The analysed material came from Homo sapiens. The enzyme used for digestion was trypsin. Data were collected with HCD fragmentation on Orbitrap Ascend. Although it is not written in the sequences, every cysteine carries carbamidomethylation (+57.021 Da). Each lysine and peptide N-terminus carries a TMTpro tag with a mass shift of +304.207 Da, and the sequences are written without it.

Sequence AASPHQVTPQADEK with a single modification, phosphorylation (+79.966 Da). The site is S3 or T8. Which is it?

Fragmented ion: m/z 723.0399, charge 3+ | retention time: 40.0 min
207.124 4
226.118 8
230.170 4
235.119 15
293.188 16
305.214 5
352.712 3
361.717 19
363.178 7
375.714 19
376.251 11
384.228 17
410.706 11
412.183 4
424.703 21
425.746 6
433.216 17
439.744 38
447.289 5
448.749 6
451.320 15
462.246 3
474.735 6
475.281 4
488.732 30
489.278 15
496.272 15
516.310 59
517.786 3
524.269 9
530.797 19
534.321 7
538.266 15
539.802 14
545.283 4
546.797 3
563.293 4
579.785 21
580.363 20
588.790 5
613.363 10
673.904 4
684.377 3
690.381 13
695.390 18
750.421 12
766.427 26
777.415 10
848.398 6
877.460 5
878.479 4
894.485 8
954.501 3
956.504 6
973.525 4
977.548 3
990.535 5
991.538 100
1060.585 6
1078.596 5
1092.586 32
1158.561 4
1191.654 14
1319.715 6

b5++ at 424.703, b6++ at 488.732 and y7 at 1092.586: consistent with S3, not with T8. Position of the modification: S3. Written out: AAS[Phospho]PHQVTPQADEK.

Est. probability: 0.99
Explained peaks: internal PH-CO at 207.124; internal PQ at 226.118; internal PH at 235.119; cleaved tag at 305.214; internal PHQ at 363.178; b5-H3PO4++ at 375.714; b1 at 376.251; internal PQAD at 412.183; b5++ at 424.703; b6-H3PO4++ at 439.744; b2 at 447.289; y1 at 451.320; internal PHQV at 462.246; b6++ at 488.732; b7-H3PO4++ at 489.278; y6++ at 496.272; b3-H3PO4 at 516.310; b7++ at 538.266; b8-H3PO4++ at 539.802; y7++ at 546.797; internal PHQVT at 563.293; b8-H2O++ at 579.785; y2 at 580.363; b8++ at 588.790; b4-H3PO4 at 613.363; p-H3PO4+++ at 690.381; y3 at 695.390; b5-H3PO4 at 750.421; y4 at 766.427; y11++ at 777.415; b5 at 848.398; y5-NH3 at 877.460; b6-H3PO4 at 878.479; y5 at 894.485; y6-H2O at 973.525; b7-H3PO4 at 977.548; y6 at 991.538; b8-H3PO4 at 1078.596; y7 at 1092.586; b8-H2O at 1158.561; y8 at 1191.654; y9 at 1319.715